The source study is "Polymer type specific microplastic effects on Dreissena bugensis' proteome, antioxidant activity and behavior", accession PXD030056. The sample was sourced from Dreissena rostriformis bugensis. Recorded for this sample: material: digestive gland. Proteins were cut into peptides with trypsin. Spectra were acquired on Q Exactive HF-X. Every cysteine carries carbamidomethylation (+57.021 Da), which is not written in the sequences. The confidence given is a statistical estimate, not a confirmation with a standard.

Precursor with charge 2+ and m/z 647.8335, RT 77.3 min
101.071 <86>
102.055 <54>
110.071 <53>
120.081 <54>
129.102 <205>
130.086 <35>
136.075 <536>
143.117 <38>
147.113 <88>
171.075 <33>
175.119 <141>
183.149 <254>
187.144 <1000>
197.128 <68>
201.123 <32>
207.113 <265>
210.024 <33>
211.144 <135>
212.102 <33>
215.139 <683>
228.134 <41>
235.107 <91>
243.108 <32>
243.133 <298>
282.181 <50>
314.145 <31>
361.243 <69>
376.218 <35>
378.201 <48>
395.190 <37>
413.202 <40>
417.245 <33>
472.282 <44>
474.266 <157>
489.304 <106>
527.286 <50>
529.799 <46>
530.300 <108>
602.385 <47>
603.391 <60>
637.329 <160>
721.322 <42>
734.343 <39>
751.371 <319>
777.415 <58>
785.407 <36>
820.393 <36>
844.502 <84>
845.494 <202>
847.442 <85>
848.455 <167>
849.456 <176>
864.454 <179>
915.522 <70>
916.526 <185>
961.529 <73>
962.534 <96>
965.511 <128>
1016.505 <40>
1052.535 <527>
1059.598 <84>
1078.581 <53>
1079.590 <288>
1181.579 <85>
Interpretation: LESTLNYGLER
ID confidence: firm
Modified residues: none
Chemical formula: C56H91N15O20
Precursor mass error: -3.1 ppm
Intensity explained: 40%
Bonds covered: 9 of 10
Protein: Beta'-coat protein (DPMN_161735, A0A9D4IRD0)
Order taken from the database: L9-E10
Interpreted peaks: 102.055 [imm(E)], 136.075 [imm(Y)], 175.119 [y1], 215.139 [a2], 228.134 [int(LN)], 243.133 [b2], 413.202 [b4-18], 417.245 [y3], 474.266 [y4], 637.329 [y5], 734.343 [y6-17], 751.371 [y6], 864.454 [y7], 965.511 [y8], 1052.535 [y9], 1181.579 [y10]
Likely also present: TIYAGNAIQTLK, charge 2, m/z 646.86; its peaks: 147.113 [y1], 361.243 [y3], 378.201 [b3], 489.304 [y4], 602.385 [y5], 915.522 [y9], 1078.581 [y10]